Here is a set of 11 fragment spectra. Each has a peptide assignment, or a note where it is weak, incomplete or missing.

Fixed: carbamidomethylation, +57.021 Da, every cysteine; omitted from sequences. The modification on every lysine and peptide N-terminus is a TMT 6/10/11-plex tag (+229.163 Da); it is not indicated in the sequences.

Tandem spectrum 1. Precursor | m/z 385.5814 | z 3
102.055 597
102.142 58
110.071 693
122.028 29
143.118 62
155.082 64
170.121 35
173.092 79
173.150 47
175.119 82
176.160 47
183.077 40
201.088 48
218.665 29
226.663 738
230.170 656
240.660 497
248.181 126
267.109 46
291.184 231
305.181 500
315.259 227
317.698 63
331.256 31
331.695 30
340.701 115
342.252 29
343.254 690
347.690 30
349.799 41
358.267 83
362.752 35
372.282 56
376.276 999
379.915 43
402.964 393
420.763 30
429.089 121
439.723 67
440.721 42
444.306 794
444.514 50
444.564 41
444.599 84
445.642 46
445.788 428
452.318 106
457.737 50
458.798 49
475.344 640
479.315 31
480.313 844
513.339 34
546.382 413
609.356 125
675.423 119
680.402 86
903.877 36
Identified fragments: none made
Matches: not identified

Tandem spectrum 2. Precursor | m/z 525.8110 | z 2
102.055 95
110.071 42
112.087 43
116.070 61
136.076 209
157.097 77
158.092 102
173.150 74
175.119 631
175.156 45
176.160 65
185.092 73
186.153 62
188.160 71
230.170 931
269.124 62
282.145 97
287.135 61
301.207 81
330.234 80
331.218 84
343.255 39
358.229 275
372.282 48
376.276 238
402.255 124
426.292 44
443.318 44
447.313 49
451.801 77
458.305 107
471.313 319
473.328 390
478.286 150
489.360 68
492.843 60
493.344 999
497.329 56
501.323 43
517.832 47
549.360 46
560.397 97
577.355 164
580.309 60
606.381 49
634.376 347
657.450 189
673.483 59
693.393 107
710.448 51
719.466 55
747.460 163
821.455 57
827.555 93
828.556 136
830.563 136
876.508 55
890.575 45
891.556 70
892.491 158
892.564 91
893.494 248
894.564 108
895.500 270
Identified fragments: none made
Matches: no peptide assigned

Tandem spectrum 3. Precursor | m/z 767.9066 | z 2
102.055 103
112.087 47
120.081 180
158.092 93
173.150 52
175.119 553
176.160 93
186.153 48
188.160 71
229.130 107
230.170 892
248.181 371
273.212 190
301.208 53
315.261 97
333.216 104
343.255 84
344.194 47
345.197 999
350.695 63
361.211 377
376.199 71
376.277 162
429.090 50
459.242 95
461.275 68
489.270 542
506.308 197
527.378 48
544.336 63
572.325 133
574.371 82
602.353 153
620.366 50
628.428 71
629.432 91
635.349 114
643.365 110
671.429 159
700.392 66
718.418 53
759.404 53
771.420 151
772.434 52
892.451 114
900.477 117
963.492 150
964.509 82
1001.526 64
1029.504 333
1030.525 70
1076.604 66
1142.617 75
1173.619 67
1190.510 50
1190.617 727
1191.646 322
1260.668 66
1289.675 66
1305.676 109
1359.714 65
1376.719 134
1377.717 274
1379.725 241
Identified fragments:
102.055 → imm(E)
230.170 → cleaved tag
345.197 → b1
376.277 → y1
459.242 → b2
544.336 → a3
572.325 → b3
643.365 → b4
759.404 → p-NH3++
892.451 → y6
963.492 → y7
1190.617 → y9
Matches:
- DNLAENSEGK (long shot, 30%)
- anything else (likely, 70%)

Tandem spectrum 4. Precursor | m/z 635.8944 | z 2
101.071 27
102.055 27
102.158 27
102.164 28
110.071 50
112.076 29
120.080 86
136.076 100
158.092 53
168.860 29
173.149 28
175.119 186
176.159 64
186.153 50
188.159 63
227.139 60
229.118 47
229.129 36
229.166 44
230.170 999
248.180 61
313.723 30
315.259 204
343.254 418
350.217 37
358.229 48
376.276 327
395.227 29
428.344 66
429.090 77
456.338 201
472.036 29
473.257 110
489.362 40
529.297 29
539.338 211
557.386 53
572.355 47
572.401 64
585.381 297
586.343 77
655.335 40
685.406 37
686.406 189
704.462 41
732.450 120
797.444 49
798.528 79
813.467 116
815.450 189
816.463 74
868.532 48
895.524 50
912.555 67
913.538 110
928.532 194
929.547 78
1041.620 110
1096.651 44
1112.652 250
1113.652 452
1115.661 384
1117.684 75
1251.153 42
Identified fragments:
101.071 → imm(Q)
102.055 → imm(E)
158.092 → y1-NH3
175.119 → y1
230.170 → cleaved tag
315.259 → a1
343.254 → b1
428.344 → a2
456.338 → b2
557.386 → a3
585.381 → b3
686.406 → y5
797.444 → y6-H2O
815.450 → y6
928.532 → y7
Matches:
- ILEQRLNR (toss-up, 40%)
- anything else (toss-up, 60%)

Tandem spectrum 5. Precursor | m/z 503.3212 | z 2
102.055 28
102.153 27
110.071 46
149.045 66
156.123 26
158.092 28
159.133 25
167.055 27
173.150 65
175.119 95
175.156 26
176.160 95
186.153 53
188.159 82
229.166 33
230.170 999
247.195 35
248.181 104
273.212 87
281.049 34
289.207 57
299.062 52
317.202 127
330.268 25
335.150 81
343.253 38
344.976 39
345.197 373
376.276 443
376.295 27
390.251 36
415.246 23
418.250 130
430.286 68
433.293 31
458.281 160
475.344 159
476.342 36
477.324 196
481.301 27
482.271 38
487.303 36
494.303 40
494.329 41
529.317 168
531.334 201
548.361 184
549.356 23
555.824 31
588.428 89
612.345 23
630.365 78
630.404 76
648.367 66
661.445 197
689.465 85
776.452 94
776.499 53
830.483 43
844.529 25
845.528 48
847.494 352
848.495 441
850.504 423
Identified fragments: none made
Matches: not identified

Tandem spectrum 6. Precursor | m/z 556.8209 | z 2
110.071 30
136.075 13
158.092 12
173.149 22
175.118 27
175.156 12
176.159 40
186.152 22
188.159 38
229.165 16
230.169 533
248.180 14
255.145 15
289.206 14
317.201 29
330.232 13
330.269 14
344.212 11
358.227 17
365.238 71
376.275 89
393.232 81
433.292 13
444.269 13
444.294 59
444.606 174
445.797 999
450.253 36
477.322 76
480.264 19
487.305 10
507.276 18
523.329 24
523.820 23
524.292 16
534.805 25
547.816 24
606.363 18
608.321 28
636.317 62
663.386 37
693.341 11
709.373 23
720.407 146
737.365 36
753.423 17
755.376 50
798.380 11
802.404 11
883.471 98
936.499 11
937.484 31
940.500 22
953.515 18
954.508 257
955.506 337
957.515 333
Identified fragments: none made
Matches: unknown

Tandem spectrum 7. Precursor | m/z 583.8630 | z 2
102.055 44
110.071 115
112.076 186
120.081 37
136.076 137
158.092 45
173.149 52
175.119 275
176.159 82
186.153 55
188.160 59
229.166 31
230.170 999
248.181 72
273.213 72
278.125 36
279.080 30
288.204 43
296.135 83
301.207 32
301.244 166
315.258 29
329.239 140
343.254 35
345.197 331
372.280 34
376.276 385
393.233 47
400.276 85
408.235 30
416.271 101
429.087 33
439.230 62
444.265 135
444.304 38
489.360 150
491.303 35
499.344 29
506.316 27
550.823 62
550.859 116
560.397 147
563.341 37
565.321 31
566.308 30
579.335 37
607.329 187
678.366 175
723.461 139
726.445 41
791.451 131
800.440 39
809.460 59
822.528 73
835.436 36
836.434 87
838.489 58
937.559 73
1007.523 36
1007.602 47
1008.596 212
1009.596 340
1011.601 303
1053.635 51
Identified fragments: none made
Matches: unassigned

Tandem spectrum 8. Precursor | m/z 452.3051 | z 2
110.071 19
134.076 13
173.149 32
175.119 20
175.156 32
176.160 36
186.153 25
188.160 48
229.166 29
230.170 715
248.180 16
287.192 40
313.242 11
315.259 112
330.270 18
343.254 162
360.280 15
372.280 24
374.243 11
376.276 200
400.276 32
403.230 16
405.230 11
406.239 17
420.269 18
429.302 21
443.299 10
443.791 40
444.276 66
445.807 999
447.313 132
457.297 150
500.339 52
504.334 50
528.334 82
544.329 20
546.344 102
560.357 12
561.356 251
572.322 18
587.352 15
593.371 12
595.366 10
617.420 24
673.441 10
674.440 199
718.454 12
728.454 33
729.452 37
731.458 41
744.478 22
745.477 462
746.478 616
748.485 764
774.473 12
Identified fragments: none made
Matches: not identified

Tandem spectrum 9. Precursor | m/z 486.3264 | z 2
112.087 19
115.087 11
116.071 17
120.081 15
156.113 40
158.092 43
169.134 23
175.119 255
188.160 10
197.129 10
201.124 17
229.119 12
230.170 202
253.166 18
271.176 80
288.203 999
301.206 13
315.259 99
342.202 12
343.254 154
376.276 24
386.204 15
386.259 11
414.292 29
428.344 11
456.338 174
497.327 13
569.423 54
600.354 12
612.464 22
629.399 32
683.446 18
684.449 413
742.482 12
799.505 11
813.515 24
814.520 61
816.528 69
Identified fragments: none made
Matches: no peptide assigned

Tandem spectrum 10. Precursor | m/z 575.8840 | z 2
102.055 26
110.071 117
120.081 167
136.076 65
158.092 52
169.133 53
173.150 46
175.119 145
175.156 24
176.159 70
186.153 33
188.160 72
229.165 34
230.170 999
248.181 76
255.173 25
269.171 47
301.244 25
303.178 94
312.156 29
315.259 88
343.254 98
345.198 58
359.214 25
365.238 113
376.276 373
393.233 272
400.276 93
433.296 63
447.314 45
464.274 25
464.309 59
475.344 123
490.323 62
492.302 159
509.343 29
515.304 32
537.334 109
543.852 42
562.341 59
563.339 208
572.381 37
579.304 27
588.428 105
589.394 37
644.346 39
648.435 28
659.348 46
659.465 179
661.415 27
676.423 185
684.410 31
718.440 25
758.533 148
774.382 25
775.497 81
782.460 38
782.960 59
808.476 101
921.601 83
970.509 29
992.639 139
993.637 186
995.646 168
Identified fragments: none made
Matches: not identified

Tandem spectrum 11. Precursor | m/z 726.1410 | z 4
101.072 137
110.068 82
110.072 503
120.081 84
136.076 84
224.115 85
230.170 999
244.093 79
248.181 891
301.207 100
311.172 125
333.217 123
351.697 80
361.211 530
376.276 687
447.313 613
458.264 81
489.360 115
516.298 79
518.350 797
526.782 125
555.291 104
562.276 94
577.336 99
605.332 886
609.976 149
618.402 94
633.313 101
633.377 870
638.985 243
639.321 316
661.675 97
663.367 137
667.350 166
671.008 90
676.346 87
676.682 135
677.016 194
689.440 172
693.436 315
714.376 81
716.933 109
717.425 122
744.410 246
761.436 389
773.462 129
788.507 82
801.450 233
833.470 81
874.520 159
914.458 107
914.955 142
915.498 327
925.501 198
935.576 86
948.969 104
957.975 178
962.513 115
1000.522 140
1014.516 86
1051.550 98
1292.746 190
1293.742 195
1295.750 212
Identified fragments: none made
Matches: unknown

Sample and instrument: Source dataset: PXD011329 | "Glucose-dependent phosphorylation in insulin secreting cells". Species sampled: Rattus norvegicus. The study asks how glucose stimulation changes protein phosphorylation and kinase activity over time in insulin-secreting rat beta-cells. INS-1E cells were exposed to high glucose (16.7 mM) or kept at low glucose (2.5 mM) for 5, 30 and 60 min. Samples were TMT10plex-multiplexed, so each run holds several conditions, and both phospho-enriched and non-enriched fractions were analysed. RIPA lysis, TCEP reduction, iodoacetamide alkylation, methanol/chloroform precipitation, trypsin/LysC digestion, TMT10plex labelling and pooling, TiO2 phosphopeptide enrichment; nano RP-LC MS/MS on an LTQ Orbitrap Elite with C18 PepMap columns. Digestion protease: trypsin. Acquired on LTQ Orbitrap Elite.